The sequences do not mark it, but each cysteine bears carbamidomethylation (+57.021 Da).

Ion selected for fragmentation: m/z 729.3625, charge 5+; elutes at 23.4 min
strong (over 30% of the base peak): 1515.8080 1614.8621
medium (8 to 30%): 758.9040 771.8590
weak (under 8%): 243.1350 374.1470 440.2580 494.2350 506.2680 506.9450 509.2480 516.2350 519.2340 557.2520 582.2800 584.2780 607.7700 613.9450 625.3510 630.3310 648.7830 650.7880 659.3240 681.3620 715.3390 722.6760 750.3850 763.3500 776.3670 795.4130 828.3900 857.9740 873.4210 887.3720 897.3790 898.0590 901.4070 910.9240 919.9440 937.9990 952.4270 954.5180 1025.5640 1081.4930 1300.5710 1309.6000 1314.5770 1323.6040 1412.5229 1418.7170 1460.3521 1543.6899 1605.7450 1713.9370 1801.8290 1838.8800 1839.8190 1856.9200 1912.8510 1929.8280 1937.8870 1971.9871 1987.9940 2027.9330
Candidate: IESSSSHVAEGETLDLNCVVPGQAHAQVTWHKR - fairly confident, 90%
Modifications: only the fixed ones | Formula: C155H244N48O52S | Calculated monoisotopic mass: 3641.7645 Da | Error: +3.2 ppm | Cleavages seen: 11 of 32 | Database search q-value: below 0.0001 | From protein: Basement membrane-specific heparan sulfate proteoglycan core protein (HSPG2, P98160) | Protein positions: 2731-2763 | Taxon: Homo sapiens | Stretches of unproven order: I1-E2, S3-T13, L14-D15, N17-C18, Q23-H25, Q27-R33
Peak annotations: {"954.5180": "y7", "1025.5640": "y8", "681.3620": "y11 2+", "1418.7170": "y12", "1515.8080": "y13", "1614.8621": "y14", "1713.9370": "y15", "1987.9940": "y17", "243.1350": "b2", "1314.5770": "b13", "771.8590": "b15 2+", "828.3900": "b16 2+", "1929.8280": "b18", "1309.6000": "b25 2+", "873.4210": "b25 3+", "1856.9200": "y16-NH3", "648.7830": "b13-H2O 2+", "1912.8510": "b18-NH3", "374.1470": "internal-NCV"}

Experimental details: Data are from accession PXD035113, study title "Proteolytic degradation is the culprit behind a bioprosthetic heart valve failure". Biological source: Homo sapiens. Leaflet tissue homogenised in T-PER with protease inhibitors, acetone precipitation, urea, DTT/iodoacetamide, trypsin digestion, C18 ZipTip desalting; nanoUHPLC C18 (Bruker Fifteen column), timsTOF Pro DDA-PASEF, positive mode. The proteins had been digested by trypsin.